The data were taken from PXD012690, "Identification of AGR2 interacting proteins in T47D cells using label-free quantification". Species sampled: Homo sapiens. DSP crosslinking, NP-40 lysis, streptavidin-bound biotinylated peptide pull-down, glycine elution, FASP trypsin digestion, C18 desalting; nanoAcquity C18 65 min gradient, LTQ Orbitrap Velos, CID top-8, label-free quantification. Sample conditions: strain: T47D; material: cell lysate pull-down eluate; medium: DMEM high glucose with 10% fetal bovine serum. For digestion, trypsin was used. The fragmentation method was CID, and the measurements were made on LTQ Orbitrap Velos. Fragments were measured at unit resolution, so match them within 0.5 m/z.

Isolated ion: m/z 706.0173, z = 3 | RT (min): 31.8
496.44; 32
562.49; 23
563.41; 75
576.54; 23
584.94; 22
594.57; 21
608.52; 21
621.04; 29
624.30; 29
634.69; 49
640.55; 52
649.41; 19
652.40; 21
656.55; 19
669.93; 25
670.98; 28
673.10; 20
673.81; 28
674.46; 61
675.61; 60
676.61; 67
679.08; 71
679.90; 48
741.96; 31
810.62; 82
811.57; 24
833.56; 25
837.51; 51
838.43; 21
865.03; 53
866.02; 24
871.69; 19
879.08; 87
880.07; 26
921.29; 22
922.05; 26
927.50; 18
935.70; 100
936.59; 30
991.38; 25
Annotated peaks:
674.46 → y6
837.51 → y7 +Y
563.41 → y9++ +C(+57.02)Q
621.04 → y10++ +D
741.96 → y12++ +LE
810.62 → y13++ +H
879.08 → y14++ +H
935.70 → y15++ +I
624.30 → y15+++
991.38 → b8
496.44 → b8++
576.54 → b9++ +C(+57.02)
640.55 → b10++ +Q
865.03 → b14++
838.43 → y7 isotope
Peptide: M(+15.99)VIHHLEDC(+57.02)QYSQALKK - 0.99
Calculated monoisotopic mass: 2115.0241 Da
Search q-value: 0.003
Protein match: Anterior gradient protein 3 (AGR3, Q8TD06)
Precursor neutral mass: 2115.030 Da
Termini: one end was not made by the enzyme
Order not shown by the fragments: M1-V2, L6-E7, S12-A14, L15-K17